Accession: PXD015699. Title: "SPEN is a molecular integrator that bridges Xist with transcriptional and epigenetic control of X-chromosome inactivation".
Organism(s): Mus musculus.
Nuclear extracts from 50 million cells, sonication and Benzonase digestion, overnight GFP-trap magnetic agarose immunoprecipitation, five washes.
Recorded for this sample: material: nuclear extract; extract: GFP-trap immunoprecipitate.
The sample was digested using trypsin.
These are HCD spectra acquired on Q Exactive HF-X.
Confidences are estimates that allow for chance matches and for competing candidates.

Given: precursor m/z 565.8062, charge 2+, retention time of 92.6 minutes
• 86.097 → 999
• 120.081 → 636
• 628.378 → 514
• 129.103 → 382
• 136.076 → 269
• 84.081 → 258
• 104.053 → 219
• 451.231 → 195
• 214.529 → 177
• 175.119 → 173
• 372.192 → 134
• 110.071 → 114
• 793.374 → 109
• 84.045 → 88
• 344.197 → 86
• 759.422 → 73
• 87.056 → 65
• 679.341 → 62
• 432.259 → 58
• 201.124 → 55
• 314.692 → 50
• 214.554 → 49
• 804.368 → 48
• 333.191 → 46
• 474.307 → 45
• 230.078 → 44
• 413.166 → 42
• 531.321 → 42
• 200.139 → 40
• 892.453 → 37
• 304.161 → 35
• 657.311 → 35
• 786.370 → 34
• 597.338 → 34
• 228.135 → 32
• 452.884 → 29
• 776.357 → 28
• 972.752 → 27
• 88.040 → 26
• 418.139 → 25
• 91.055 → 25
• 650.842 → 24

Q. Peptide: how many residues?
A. Peptide length = 10 residues.

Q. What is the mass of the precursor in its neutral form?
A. 1129.598 Da, obtained as 2 × (m/z − 1.00728).

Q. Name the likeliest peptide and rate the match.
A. [-17.0265]-QFIMPVVSAR
Confidence in the match: firm, 99%

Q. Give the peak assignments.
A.
a1 84.05
imm. L/I 86.10
imm. M 104.05
imm. F 120.08
y1 175.12
y6²⁺ 314.69
y3 333.19
a3 344.20
b3 372.19
y4 432.26
y5 531.32
y6 628.38
y7 759.42